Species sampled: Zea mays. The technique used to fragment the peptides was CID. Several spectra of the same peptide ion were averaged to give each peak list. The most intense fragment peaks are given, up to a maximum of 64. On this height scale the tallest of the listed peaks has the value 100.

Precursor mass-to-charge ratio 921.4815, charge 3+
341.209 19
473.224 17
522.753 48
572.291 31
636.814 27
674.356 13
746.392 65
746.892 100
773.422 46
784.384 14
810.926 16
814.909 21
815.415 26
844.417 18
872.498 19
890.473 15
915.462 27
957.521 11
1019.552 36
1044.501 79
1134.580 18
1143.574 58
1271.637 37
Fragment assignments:
  674.356 y5
  773.422 y6
  872.498 y7
  1019.552 y8
  1134.580 y9
  746.392 y12 2+
  844.417 b7
  915.462 b8
  1044.501 b9
  522.753 b9 2+
  1143.574 b10
  572.291 b10 2+
  1271.637 b11
  814.909 b14 2+
  746.892 y12 2+ isotope
  815.415 b14 2+ isotope
Assignment: NFRPTVEAEVQPFLDFVVNIYHK
Probability: 90%
Modified residues: none | Elemental formula: C130H192N32O35 | Calculated monoisotopic mass: 2761.4228 Da | Intensity explained: 85% | Residues the ladder does not order: N1-E7, P12-L14, N19-K23